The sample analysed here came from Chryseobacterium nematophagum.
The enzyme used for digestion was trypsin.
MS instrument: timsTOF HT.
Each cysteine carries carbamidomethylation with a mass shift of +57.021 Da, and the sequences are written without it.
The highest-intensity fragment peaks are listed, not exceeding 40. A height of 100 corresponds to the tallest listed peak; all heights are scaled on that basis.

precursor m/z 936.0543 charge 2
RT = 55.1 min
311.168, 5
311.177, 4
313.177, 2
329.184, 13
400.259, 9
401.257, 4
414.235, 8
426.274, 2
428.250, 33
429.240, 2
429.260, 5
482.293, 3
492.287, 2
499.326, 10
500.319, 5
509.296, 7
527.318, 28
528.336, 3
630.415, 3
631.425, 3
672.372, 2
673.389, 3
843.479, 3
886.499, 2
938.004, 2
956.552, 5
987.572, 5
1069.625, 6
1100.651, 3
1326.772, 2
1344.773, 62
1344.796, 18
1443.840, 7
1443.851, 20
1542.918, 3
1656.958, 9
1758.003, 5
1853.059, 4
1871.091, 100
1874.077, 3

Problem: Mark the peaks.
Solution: 630.415 [y5], 987.572 [y8], 1100.651 [y9], 1344.773 [y11], 1443.851 [y12], 1542.918 [y13], 1656.958 [y14], 1758.003 [y15], 329.184 [b3], 428.250 [b4], 527.318 [b5], 1326.772 [y11-H2O], 311.168 [b3-H2O], 499.326 [a5], 1871.091 [precursor], 414.235 [internal-TNVV]

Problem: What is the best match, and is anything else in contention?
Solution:
  LTNVVPFLLEDKLIEK	99%

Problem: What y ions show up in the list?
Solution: y5, y8, y9, y11, y12, y13, y14 and y15.